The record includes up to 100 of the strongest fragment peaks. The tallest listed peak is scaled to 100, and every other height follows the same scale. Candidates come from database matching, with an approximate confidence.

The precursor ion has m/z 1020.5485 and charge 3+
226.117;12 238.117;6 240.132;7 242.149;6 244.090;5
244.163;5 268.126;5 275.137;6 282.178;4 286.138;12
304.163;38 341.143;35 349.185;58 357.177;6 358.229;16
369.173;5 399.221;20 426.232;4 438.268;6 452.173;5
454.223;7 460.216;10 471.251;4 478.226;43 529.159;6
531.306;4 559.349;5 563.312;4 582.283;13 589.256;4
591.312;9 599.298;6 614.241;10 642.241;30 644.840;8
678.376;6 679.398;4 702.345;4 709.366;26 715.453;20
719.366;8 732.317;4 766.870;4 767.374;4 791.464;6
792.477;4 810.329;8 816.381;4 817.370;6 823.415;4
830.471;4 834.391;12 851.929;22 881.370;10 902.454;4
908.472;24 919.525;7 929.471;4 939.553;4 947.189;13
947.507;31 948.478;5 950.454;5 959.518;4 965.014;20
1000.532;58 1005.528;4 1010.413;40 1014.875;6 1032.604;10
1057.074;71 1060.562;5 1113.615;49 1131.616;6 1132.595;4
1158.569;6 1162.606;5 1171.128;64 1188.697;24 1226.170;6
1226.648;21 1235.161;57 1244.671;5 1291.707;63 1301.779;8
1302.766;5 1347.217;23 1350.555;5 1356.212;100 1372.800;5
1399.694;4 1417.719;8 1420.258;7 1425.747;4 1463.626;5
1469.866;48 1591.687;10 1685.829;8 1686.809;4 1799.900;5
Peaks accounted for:
559.349,y5+
715.453,y6+
358.229,y6++
830.471,y7+
959.518,y8+
644.840,y11++
1417.719,y12+
709.366,y12++
766.870,y13++
823.415,y14++
851.929,y15++
908.472,y16++
965.014,y17++
1000.532,y18++
1057.074,y19++
1113.615,y20++
1171.128,y21++
1235.161,y22++
1291.707,y23++
1356.212,y24++
1420.258,y25++
349.185,b2+
478.226,b3+
591.312,b4+
719.366,b5+
834.391,b6+
1060.562,b8+
1131.616,b9+
1244.671,b10+
679.398,b11++
471.251,y8-H2O++
1158.569,y10-NH3+
1399.694,y12-H2O+
1685.829,y15-NH3+
1162.606,y21-NH3++
1226.170,y22-H2O++
1226.648,y22-NH3++
1347.217,y24-H2O++
460.216,b3-H2O+
702.345,b5-NH3+
816.381,b6-H2O+
817.370,b6-NH3+
929.471,b7-H2O+
563.312,a4+
1014.875,precursor-NH3+++
242.149,int. LQ
244.090,int. QD
286.138,int. GID
357.177,int. LQD
399.221,int. LGID
767.374,y13++ isotope
Suggested sequence: [Carbamidomethyl]-YKELQDIIAILGIDELSEEDRLTVAR
Conf.: 80%
Next best: YK[Carbamidomethyl]ELQDIIAILGIDELSEEDRLTVAR, probability 5%
From protein: ATP synthase subunit beta, chloroplastic (atpB, A0T0D2); Position in protein: 382-407; Measured neutral mass: 3058.624 Da

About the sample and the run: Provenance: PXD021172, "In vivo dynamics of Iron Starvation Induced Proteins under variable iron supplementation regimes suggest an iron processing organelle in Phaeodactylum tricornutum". The biological material was derived from Phaeodactylum tricornutum. Sample details: material: cells. The digesting enzyme was trypsin. Measurements were performed with Q Exactive Plus as the instrument.